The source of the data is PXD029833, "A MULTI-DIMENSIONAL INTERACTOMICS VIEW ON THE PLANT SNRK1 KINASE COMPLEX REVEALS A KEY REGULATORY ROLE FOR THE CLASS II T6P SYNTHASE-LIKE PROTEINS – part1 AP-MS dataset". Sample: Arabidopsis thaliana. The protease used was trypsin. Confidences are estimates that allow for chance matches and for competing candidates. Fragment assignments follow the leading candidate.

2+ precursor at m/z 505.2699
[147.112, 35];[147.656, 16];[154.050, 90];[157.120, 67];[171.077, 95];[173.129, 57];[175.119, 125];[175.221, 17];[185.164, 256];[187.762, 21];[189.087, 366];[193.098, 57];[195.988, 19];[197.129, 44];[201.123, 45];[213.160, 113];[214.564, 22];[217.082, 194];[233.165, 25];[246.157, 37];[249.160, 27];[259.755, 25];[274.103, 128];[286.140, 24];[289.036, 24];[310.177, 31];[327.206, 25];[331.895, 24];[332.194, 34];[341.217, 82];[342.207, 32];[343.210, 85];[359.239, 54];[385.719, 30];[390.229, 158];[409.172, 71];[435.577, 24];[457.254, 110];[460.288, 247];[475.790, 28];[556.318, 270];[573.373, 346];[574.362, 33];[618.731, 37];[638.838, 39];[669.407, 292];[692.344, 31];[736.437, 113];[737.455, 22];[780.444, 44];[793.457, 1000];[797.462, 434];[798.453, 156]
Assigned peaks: y7 (793.457), a2 (189.087), y5 (573.373), y4 (460.288), b2 (217.082), b3 (274.103), y1 (175.119), y6 (736.437), y3 (359.239), y2 (246.157)
Match: SEGYLTLAR
Probability correct: 99%
Mods: none | Elemental formula: C44H72N12O15 | Theoretical neutral mass: 1008.5240 Da | Share of listed intensity explained: 45% | Neutral mass: 1008.525 Da